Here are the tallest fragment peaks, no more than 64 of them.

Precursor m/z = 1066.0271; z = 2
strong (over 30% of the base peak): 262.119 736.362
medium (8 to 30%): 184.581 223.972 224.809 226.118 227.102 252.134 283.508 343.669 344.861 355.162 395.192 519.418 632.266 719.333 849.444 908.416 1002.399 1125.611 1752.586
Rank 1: FNIPQENYYLIPSYQNK
P(correct): 0.90
Calculated mass: 2130.0422 Da
Precursor mass error: -1.2 ppm
Cleavages seen: 4 of 16
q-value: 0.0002
Protein match: Methyltransferase, putative (CT0383, Q8KFE4)
Location: 207-223
Species: Chlorobaculum tepidum
Neutral mass: 2130.040 Da
Residues whose order the peaks leave open: F1-N2, I3-Y8, Y9-L10, P12-K17
Identified fragments: y(6) 736.362 | y(7) 849.444 | y(9) 1125.611 | b(2) 262.119 | y(6)-NH3 719.333 | internal PQ 226.118 | internal PQE 355.162 | internal PQENY 632.266

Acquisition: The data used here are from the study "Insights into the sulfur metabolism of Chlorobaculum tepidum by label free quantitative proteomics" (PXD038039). The sample originates from Chlorobaculum tepidum TLS. Sample details: material: whole cell lysate; time: 20 hours post incubation. The protease here was trypsin. Fragmentation was done with HCD.